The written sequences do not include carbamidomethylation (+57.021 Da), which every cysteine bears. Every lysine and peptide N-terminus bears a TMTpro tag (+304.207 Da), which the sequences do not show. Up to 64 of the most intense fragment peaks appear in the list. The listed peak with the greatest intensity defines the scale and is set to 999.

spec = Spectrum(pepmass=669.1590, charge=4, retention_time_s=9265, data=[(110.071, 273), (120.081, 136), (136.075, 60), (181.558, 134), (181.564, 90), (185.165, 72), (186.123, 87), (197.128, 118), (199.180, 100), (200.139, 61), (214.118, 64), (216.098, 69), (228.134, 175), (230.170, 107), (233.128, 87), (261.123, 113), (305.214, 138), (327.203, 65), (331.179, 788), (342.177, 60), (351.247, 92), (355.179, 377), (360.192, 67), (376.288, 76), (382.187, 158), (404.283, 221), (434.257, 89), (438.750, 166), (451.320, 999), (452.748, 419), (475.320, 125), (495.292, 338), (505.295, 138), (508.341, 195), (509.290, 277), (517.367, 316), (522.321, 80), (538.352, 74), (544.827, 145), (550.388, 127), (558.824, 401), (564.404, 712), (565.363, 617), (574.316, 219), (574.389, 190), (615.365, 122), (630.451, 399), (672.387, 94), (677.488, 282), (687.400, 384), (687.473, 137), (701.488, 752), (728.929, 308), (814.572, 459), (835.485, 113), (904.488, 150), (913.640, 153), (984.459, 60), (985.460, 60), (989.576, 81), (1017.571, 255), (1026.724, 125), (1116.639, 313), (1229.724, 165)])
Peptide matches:
- VILALVLPFHPYVENVGGK	99%
Mods: only the fixed ones
Elemental formula: C116[13C]14H207N25[15N]4O30
Mass error: +5.8 ppm
Backbone bonds with an ion: 10 of 18
From protein: Protein-L-histidine N-pros-methyltransferase (METTL9, Q9H1A3)
Position in protein: 236-254
Measured neutral mass: 2672.607 Da
Residues whose order the peaks leave open: P8-V16
Identified fragments: 451.32 y_1; 508.34 y_2; 565.36 y_3; 404.28 b_1; 517.37 b_2; 630.45 b_3; 701.49 b_4; 814.57 b_5; 913.64 b_6; 1026.72 b_7; 376.29 a_1; 214.12 internal-VGG; 360.19 internal-PYV; 382.19 internal-PFH; 110.07 H immonium; 120.08 F immonium; 136.08 Y immonium; 305.21 intact tag

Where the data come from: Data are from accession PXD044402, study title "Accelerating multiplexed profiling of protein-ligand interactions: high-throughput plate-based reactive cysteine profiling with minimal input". The sample was sourced from Homo sapiens. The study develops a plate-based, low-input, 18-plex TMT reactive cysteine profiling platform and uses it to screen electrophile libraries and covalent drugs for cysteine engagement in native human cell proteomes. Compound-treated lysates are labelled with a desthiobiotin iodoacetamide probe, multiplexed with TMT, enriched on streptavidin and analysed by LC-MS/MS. Recorded for this sample: strain: HEK293T; material: cell lysate; extract: DBIA-labelled cysteine peptides, streptavidin enrichment. Peptides were generated by digestion with trypsin. Instrument: Orbitrap Eclipse; fragmentation: HCD.